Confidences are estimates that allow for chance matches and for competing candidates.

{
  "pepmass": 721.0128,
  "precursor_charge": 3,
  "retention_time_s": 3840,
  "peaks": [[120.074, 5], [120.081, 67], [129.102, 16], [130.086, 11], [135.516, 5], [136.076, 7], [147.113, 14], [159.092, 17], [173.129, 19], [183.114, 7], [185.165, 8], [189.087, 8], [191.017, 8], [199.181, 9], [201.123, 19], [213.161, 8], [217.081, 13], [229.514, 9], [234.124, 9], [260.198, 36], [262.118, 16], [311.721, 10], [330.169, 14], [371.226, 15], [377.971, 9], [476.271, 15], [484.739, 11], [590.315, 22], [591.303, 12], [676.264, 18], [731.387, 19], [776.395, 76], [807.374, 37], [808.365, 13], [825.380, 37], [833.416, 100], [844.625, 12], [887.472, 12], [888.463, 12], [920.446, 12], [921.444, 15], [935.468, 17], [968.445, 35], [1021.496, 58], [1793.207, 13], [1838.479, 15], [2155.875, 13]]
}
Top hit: ISFNFSEIMASTGWNSELK - 99%
Molecular formula: C97H145N23O31S
Calculated monoisotopic mass: 2160.0198 Da
Intensity explained: 70%
Bond coverage: 9 of 18
Source protein: Uncharacterized protein C9orf43 (C9orf43, Q8TAL5)
Residues: 422-440
Taxon: Homo sapiens
Measured neutral mass: 2160.017 Da
Order taken from the database: I1-S2, F3-E7, I8-A10, S11-T12, S16-E17
Marked peaks: {"147.113": "y1", "260.198": "y2", "476.271": "y4", "590.315": "y5", "776.395": "y6", "833.416": "y7", "1021.496": "y9", "201.123": "b2", "825.380": "b7", "129.102": "y1-H2O", "130.086": "y1-NH3", "371.226": "y3-H2O", "183.114": "b2-H2O", "807.374": "b7-H2O", "920.446": "b8-H2O", "921.444": "b8-NH3", "173.129": "a2", "189.087": "internal-ST", "217.081": "internal-SE", "234.124": "internal-FN-CO", "262.118": "internal-FN", "330.169": "internal-SEI", "120.081": "immonium F", "159.092": "immonium W"}

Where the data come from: The sample was obtained from Homo sapiens. Digest: trypsin. Fragmentation | HCD.